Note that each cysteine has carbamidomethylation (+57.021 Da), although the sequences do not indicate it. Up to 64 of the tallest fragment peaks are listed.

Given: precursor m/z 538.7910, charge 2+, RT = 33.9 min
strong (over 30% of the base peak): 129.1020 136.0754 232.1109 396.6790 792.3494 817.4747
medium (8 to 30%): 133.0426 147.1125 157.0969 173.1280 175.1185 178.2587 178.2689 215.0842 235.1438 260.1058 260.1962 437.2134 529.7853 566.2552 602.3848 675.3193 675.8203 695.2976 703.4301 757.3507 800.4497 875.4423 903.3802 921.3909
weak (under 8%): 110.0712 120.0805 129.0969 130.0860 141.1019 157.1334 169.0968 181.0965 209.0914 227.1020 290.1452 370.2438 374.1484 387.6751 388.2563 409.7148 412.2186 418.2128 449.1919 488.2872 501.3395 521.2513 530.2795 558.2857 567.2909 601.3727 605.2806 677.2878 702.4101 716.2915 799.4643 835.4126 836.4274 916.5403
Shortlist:
1. CVNTTLQIK | confident, 99%
Chemical formula: C45H81N13O15S; Monoisotopic mass: 1075.5696 Da; Bond coverage: 8 of 8; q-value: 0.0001; Measured neutral mass: 1075.567 Da; Stretches of unproven order: none
Labelled peaks: 147.1125 (y1 +K), 260.1962 (y2 +I), 388.2563 (y3 +Q), 501.3395 (y4 +L), 602.3848 (y5 +T), 703.4301 (y6 +T), 817.4747 (y7 +N), 916.5403 (y8 +V), 260.1058 (b2 +CV), 374.1484 (b3 +N), 129.1020 (y1-H2O), 130.0860 (y1-NH3), 370.2438 (y3-H2O), 799.4643 (y7-H2O), 800.4497 (y7-NH3), 133.0426 (a1), 232.1109 (a2), 529.7853 (precursor-H2O²⁺), 530.2795 (precursor-NH3²⁺)
Likely also present: GVEPEEFDR (2+), giving 157.0969 (b2), 175.1185 (y1), 290.1452 (y2), 437.2134 (y3), 566.2552 (y4), 695.2976 (y5), 792.3494 (y6), 921.3909 (y7)

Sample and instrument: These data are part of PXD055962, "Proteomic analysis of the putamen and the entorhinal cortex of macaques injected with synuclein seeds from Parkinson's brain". Sample details: organism: Papio (baboon). Cleavage enzyme: trypsin. Mass spectrometer: Orbitrap Fusion Lumos. Fragmentation method: HCD.